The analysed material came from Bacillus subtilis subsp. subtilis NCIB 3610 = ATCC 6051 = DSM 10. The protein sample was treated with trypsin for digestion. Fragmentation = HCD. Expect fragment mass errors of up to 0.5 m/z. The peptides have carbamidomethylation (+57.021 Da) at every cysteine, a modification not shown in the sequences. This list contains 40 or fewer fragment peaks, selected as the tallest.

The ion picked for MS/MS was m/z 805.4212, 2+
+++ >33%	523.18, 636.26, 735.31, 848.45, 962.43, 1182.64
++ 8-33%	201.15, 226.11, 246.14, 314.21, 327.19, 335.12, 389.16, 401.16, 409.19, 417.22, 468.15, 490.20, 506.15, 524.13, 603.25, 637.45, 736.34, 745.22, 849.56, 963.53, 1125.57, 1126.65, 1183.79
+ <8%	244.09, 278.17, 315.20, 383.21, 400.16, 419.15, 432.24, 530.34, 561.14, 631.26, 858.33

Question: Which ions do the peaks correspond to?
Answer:
| m/z | ion |
|---|---|
| 735.31 | y6 |
| 962.43 | y8 |
| 636.26 | y5 |
| 523.18 | y4 |
| 1182.64 | y10 |
| 848.45 | y7 |
| 1125.57 | y9 |
| 963.53 | y8 isotope |
| 736.34 | y6 isotope |
| 1183.79 | y10 isotope |
| 745.22 | b7-NH3 |
| 409.19 | y3 |
| 637.45 | y5 isotope |
| 246.14 | y2 |
| 1126.65 | y9 isotope |
| 468.15 | b5-NH3 |
| 314.21 | b3 |
| 506.15 | y4-NH3 |
| 524.13 | y4 isotope |
| 849.56 | y7 isotope |
| 400.16 | a4 |
| 631.26 | b6-NH3 |
| 858.33 | b8-NH3 |

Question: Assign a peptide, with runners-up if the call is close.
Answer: LAENGYNIVINYAR [0.99]

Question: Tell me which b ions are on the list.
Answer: b3.

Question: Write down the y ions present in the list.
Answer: y2, y3, y4, y5, y6, y7, y8, y9 and y10.